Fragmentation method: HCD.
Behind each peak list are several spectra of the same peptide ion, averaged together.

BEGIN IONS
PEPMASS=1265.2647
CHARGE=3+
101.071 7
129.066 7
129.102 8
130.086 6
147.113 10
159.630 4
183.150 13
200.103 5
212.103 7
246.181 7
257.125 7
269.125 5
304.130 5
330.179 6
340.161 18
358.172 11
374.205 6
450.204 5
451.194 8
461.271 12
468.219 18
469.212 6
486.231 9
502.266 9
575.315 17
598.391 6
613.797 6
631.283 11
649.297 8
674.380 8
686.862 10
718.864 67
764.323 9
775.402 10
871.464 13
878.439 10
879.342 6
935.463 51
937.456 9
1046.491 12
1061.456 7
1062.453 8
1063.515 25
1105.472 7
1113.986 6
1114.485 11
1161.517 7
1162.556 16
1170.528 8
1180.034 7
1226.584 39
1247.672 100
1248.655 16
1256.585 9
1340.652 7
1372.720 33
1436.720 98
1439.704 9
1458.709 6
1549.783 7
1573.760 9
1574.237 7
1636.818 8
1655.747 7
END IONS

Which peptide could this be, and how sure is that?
{"GAAGTQYDDSNM[Oxidation]GQNKVGLSFSLPIYQGGM[Oxidation]VNSQVK": "99%"}

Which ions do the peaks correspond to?
101.07 → a2
129.07 → b2
129.10 → y1-H2O
130.09 → y1-NH3
147.11 → y1
200.10 → b3
246.18 → y2
257.13 → b4
304.13 → int GM[Oxidation]V
330.18 → a5
340.16 → b5-H2O
358.17 → b5
374.21 → int PIY
450.20 → int GTQY
461.27 → y4
486.23 → b6
502.27 → int PIYQ
575.32 → y5
613.80 → y11^2+
631.28 → b7-H2O
649.30 → b7
674.38 → y6
686.86 → y13-CH4SO^2+
718.86 → y13^2+
764.32 → b8
775.40 → y14^2+
871.46 → y9-CH4SO
878.44 → y8
879.34 → b9
935.46 → y9
1046.49 → y10-NH3
1063.52 → y10
1113.99 → b22-H2O^2+
1114.49 → b22-NH3^2+
1170.53 → b23-H2O^2+
1226.58 → y11
1372.72 → y13-CH4SO
1436.72 → y13